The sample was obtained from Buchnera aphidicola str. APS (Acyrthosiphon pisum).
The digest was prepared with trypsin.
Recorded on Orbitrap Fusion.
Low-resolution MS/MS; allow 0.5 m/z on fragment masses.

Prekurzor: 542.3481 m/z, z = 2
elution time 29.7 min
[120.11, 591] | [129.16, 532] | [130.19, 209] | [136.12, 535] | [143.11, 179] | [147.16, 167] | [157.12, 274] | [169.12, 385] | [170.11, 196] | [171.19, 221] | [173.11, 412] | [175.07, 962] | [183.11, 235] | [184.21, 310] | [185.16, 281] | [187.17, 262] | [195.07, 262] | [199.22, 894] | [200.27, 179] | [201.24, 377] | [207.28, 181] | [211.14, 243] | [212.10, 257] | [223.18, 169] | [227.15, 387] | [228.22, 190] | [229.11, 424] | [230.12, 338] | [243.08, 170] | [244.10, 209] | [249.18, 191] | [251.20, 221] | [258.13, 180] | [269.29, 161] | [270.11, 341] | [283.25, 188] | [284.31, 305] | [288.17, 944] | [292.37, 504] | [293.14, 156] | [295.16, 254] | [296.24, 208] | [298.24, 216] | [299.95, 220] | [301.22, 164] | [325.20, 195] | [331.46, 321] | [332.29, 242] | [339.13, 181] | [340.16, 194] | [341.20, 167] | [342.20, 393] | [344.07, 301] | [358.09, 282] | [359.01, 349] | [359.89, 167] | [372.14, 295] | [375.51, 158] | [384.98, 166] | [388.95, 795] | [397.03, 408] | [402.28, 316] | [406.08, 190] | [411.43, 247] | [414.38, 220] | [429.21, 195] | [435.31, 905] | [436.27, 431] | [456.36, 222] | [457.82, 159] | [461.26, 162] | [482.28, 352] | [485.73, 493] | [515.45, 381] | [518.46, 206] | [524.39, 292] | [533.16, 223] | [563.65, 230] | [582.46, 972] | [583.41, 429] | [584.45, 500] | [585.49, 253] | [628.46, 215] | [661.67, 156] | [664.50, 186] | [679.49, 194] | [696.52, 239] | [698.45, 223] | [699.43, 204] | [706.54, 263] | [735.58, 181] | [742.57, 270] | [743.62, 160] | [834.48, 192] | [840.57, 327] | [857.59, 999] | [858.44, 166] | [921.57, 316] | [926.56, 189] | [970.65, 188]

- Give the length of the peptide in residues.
  The peptide has 9 residues.

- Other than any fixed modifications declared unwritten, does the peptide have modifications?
  No, there is none to report.

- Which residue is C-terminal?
  Arginine (R)

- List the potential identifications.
  1) LLDNLLVKR (confidence 99%)

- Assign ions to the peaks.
  175.07	y1
402.28	y3
515.45	y4
628.46	y5
742.57	y6
857.59	y7
429.21	y7++
970.65	y8
485.73	y8++
227.15	b2
342.20	b3
157.12	y1-H2O
199.22	a2
743.62	y6 13C
858.44	y7 13C